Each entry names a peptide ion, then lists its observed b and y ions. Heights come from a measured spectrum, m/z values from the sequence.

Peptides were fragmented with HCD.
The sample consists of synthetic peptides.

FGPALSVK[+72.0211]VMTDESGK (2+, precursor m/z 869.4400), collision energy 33
147.113: 12 y1
204.134: 8 y2
205.097: 3 b2
291.166: 16 y3
302.150: 26 b3
373.187: 36 b4
420.209: 17 y4
486.271: 7 b5
533.758: 1 y9^2+
535.236: 19 y5
573.303: 4 b6
583.292: 1 y10^2+
636.284: 35 y6
672.372: 3 b7
767.324: 58 y7
767.395: 8 y14^2+
866.392: 52 y8
872.488: 2 b8
1066.509: 62 y9
1165.577: 38 y10
1252.609: 100 y11
1365.693: 32 y12
1436.730: 8 y13
1533.783: 2 y14
1590.804: 1 y15

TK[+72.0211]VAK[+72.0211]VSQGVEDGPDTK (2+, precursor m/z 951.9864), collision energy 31
147.113: 3 y1
248.160: 14 y2
302.171: 100 b2
363.187: 2 y3
401.239: 71 b3
460.240: 8 y4
472.277: 33 b4
517.262: 48 y5
632.289: 15 y6
672.393: 24 b5
761.331: 25 y7
771.461: 9 b6
858.493: 2 b7
860.400: 5 y8
901.463: 1 y16^2+
917.421: 32 y9
986.552: 1 b8
1043.573: 4 b9
1045.480: 6 y10
1132.512: 63 y11
1142.642: 1 b10
1231.580: 36 y12
1386.711: 1 b12
1431.696: 15 y13
1502.733: 25 y14
1601.802: 11 y15

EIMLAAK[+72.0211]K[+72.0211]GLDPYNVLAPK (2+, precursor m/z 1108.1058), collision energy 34
147.113: 20 y1
243.134: 80 b2
244.166: 100 y2
315.203: 41 y3
374.174: 56 b3
428.287: 28 y4
487.258: 20 b4
527.355: 12 y5
558.296: 17 b5
629.333: 11 b6
641.398: 12 y6
804.461: 2 y7
829.449: 11 b7
829.462: 11 y14^2+
901.514: 81 y8
1016.541: 18 y9
1029.565: 4 b8
1086.586: 2 b9
1186.647: 43 y11
1386.763: 18 y12
1586.879: 7 y13
1657.916: 7 y14
1728.953: 3 y15

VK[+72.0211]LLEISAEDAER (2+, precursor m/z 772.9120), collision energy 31
175.119: 19 y1
300.192: 100 b2
304.162: 3 y2
375.199: 16 y3
389.172: 1 y7^2+
413.276: 51 b3
428.263: 1 b7^2+
490.226: 7 y4
510.236: 1 y9^2+
526.360: 7 b4
585.816: 1 b10^2+
619.268: 5 y5
655.403: 5 b5
690.305: 8 y6
723.378: 1 y12^2+
768.487: 1 b6
777.337: 39 y7
890.421: 37 y8
926.556: 1 b8
1019.464: 33 y9
1132.548: 39 y10
1245.632: 55 y11
1445.748: 1 y12

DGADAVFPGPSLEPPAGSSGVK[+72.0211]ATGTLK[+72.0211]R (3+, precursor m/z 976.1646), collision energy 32
173.056: 6 b2
175.119: 41 y1
244.093: 10 b3
359.120: 14 b4
375.235: 25 y2
430.157: 52 b5
488.319: 9 y3
509.798: 3 y8^2+
529.225: 33 b6
559.332: 3 y9^2+
587.843: 1 y10^2+
589.367: 21 y4
646.388: 76 y5
674.875: 1 y12^2+
676.294: 21 b7
747.436: 49 y6
787.431: 6 y15^2+
818.473: 51 y7
830.368: 5 b9
835.957: 100 y16^2+
927.421: 1 b10
1018.589: 43 y8
1049.063: 3 y20^2+
1077.574: 5 y21^2+
1090.529: 2 b23^2+
1117.658: 4 y9
1126.100: 23 y22^2+
1127.537: 7 b12
1141.053: 3 b24^2+
1174.679: 22 y10
1256.579: 11 b13
1261.711: 4 y11
1405.765: 3 y13
1573.854: 3 y15
1670.907: 18 y16
1799.950: 1 y17

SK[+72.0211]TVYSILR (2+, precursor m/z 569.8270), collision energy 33
175.119: 15 y1
288.155: 28 b2
288.203: 4 y2
326.171: 2 b5^2+
326.195: 1 y5^2+
389.203: 17 b3
401.287: 3 y3
488.271: 8 b4
488.319: 15 y4
526.311: 1 y8^2+
651.382: 39 y5
750.451: 30 y6
851.499: 100 y7
1051.615: 1 y8

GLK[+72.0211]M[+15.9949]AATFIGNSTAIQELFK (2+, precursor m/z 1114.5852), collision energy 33
147.113: 23 y1
171.113: 7 b2
294.181: 24 y2
371.229: 67 b3
407.265: 23 y3
518.264: 13 b4
536.308: 23 y4
589.301: 14 b5
660.339: 10 b6
664.366: 43 y5
761.386: 7 b7
777.451: 24 y6
848.488: 16 y7
908.455: 8 b8
949.535: 13 y8
1036.567: 13 y9
1150.610: 10 y10
1192.603: 6 b11
1207.632: 100 y11
1320.716: 43 y12
1467.784: 32 y13
1568.832: 32 y14
1639.869: 20 y15
1710.906: 14 y16

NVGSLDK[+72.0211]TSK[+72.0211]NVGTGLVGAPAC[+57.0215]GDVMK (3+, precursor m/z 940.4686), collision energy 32
147.113: 20 y1
214.119: 100 b2
271.140: 20 b3
278.153: 20 y2
358.172: 18 b4
377.222: 21 y3
471.256: 9 b5
474.717: 6 y9^2+
503.228: 6 y10^2+
549.270: 22 y5
586.283: 16 b6
637.815: 5 y13^2+
644.823: 39 b11^2+
694.357: 59 b12^2+
716.850: 2 y15^2+
722.868: 4 b13^2+
773.391: 22 b14^2+
786.399: 25 b7
801.902: 11 b15^2+
887.447: 13 b8
936.489: 1 b18^2+
966.979: 4 y19^2+
974.479: 18 b9
1005.449: 27 y10
1020.534: 1 b20^2+
1117.561: 5 y21^2+
1174.595: 48 b10
1217.602: 5 y12
1231.617: 8 y23^2+
1274.623: 2 y13
1288.638: 11 b11
1375.671: 1 y14
1387.706: 27 b12
1432.692: 13 y15
1444.728: 4 b13
1602.797: 5 b15

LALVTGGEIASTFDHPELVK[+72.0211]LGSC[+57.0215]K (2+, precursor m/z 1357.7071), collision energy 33
147.113: 7 y1
185.128: 84 b2
298.213: 100 b3
397.281: 13 b4
451.197: 21 y4
498.329: 9 b5
741.414: 30 b8
854.498: 11 b9
1204.639: 12 b23^2+
1512.769: 20 b15
1851.949: 8 b18
1951.017: 7 b19